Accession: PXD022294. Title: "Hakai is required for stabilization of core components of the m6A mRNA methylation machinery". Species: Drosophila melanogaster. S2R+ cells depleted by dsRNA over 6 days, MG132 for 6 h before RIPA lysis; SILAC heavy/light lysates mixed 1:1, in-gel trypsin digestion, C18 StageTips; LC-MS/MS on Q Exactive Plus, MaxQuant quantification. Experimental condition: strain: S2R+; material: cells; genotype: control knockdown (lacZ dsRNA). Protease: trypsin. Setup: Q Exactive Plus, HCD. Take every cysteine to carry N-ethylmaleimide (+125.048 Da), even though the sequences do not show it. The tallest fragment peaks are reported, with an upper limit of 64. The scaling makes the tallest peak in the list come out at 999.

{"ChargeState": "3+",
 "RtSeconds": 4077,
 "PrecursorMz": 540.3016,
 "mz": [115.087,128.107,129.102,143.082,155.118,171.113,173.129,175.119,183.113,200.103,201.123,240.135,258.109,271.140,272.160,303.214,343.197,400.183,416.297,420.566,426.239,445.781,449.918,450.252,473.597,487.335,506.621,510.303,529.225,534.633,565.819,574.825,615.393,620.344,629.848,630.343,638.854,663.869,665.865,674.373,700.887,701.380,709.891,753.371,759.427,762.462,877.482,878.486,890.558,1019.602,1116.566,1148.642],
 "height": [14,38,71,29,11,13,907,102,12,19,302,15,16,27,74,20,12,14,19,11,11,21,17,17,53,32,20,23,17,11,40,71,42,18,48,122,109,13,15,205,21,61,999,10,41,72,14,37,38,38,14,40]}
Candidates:
- TVAAQEEKFQAIKR (0.99)
Mass error: -0.5 ppm | Share of listed intensity explained: 93% | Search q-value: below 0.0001 | Neutral mass: 1617.883 Da
Fragment assignments:
115.087 int. AA-CO
143.082 int. AA
171.113 int. VA
173.129 a2
175.119 y1
183.113 b2-H2O
200.103 int. AQ
201.123 b2
258.109 int. QE
271.140 int. AAQ
272.160 b3
303.214 y2
343.197 b4
400.183 int. AAQE
416.297 y3
445.781 y7++
449.918 y11+++
450.252 y11+++ iso1
473.597 y12+++
487.335 y4
506.621 y13+++
510.303 y8++
565.819 y9-H2O++
574.825 y9++
615.393 y5
629.848 y10-H2O++
630.343 y10-NH3++
638.854 y10++
665.865 y11-NH3++
674.373 y11++
700.887 y12-H2O++
701.380 y12-NH3++
709.891 y12++
759.427 y13++
762.462 y6
890.558 y7
1019.602 y8
1148.642 y9